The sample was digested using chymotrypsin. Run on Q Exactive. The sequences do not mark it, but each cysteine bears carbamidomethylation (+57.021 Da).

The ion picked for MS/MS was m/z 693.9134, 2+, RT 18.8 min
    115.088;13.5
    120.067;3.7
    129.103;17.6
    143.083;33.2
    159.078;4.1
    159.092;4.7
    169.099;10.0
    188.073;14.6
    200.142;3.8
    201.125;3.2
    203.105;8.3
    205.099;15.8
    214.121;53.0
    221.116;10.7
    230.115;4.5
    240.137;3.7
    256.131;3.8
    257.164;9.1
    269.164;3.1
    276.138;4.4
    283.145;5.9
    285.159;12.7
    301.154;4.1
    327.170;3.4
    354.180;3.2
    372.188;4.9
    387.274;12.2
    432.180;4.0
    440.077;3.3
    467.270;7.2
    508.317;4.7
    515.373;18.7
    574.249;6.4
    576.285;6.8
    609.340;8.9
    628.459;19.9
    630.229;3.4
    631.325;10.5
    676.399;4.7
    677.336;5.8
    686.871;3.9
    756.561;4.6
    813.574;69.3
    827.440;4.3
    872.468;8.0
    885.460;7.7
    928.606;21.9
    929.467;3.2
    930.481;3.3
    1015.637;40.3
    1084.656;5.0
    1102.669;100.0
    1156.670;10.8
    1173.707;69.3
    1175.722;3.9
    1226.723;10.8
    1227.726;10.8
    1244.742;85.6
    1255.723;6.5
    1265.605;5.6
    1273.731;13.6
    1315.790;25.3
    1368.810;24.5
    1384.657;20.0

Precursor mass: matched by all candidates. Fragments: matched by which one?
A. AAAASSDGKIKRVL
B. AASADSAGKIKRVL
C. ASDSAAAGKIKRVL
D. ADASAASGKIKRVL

Answer: A, AAAASSDGKIKRVL.

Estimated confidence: 99%
Matched peaks:
  387.274 y3
  515.373 y4
  628.459 y5
  756.561 y6
  813.574 y7
  928.606 y8
  1015.637 y9
  508.317 y9 2+
  1102.669 y10
  1173.707 y11
  1244.742 y12
  1315.790 y13
  143.083 b2
  214.121 b3
  285.159 b4
  372.188 b5
  574.249 b7
  1255.723 b13
  1084.656 y10-H2O
  1156.670 y11-NH3
  1226.723 y12-H2O
  1227.726 y12-NH3
  354.180 b5-H2O
  115.088 a2
  257.164 a4
  159.078 int. AS
  230.115 int. AAS
  301.154 int. DGK